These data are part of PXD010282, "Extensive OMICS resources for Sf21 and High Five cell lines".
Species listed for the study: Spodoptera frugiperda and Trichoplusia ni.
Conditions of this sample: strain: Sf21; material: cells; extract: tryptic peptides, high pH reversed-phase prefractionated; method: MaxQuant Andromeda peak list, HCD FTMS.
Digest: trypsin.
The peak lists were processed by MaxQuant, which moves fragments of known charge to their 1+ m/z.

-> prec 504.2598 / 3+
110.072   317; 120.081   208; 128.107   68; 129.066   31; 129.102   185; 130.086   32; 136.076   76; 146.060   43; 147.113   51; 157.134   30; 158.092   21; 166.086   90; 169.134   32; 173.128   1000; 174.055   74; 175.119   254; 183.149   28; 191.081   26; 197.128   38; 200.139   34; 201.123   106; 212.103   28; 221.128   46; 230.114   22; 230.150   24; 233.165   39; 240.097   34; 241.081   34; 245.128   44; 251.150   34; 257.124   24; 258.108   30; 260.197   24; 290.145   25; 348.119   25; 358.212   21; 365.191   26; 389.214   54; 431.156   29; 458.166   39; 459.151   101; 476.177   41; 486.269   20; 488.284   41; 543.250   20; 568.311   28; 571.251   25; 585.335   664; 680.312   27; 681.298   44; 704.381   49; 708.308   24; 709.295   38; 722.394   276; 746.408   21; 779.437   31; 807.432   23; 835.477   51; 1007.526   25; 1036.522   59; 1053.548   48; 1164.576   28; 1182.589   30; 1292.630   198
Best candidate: SIQEW(diox)IHPVVDR - probable
Modified residues: dioxidation on W5
Molecular formula: C67H103N19O21
Precursor mass error: -0.0 ppm
Matched intensity: 67%
Backbone bonds with an ion: 10 of 11
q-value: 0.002
Neutral mass: 1509.758 Da
Order not shown by the fragments: S1-I2
Matched peaks: H immonium = 110.072 | y1-NH3 = 158.092 | int. PV-CO = 169.134 | a2 = 173.128 | y1 = 175.119 | int. PV = 197.128 | b2 = 201.123 | int. QE-CO = 230.114 | int. QE-H2O = 240.097 | int. IH = 251.150 | int. QE = 258.108 | y2 = 290.145 | int. EW(diox) = 348.119 | y3 = 389.214 | int. QEW(diox)-H2O = 458.166 | int. QEW(diox) = 476.177 | y4 = 488.284 | y5-NH3 = 568.311 | y5 = 585.335 | y6-H2O = 704.381 | y6 = 722.394 | y7 = 835.477 | y8-NH3 = 1036.522 | y8 = 1053.548 | y9-H2O = 1164.576 | y9 = 1182.589 | y10-H2O = 1292.630